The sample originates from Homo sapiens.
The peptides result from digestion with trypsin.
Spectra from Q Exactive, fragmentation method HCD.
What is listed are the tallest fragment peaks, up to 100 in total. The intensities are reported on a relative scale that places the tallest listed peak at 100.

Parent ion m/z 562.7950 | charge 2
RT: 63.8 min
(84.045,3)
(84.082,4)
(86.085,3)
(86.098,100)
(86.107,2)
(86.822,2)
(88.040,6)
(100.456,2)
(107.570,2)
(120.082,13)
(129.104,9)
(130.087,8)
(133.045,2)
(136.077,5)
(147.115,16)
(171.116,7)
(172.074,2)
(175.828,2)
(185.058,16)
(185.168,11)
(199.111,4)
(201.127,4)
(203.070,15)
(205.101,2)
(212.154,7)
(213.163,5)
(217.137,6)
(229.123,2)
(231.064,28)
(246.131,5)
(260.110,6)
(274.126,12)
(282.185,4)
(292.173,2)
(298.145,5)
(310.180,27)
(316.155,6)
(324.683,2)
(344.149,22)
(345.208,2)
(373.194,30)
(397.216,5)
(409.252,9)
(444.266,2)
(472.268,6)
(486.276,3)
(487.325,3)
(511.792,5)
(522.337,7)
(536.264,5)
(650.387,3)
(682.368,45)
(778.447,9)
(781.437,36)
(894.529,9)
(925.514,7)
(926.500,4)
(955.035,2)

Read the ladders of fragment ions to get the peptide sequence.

With a charge of 2+, the precursor at m/z 562.7950 amounts to 1123.575 Da as a neutral molecule.

In the y series, reading runs from the C-terminus and begins at water plus a proton (19.018):
y1 147.115: +128.097 = K
y2 310.180: +163.065 = Y
y3 409.252: +99.072 = V
y4 522.337: +113.085 = L/I
y5 682.368: +160.031 = C(+57.02)
y6 781.437: +99.069 = V
y7 894.529: +113.092 = L/I
MH+ minus the last y ion: 230.05 = maybe D + D

b fragments, read from the N-terminus, starting with one proton (1.007):
b2 231.064: +230.057 = maybe D + D
b3 344.149: +113.085 = L/I

Together the steps give (230.057 Da)LVC[Carbamidomethyl]LVYK, with each open stretch written as its mass. Read L as L or I.

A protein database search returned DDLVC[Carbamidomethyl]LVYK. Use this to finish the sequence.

The gap of 230.057 is DD, calculated 230.054.
Its calculated mass is 1123.558 Da, and the precursor gives 1123.575.

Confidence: 0.99
Assignments:
- 147.115: y1+ +K
- 310.180: y2+ +Y
- 409.252: y3+ +V
- 522.337: y4+ +L
- 682.368: y5+ +C[Carbamidomethyl]
- 781.437: y6+ +V
- 894.529: y7+ +L
- 231.064: b2+ +DD
- 344.149: b3+ +L
- 129.104: y1-H2O+
- 130.087: y1-NH3+
- 88.040: a1+
- 203.070: a2+
- 316.155: a3+
- 185.168: int LV-CO
- 201.127: int DL-CO
- 213.163: int LV
- 229.123: int DL
- 246.131: int C[Carbamidomethyl]L-CO
- 260.110: int VC[Carbamidomethyl]
- 274.126: int C[Carbamidomethyl]L
- 373.194: int LVC[Carbamidomethyl]
- 472.268: int VC[Carbamidomethyl]LV
- 536.264: int C[Carbamidomethyl]LVY
- 84.082: K-NH3 immonium
- 86.098: L/I immonium
- 133.045: C(cam) immonium
- 136.077: Y immonium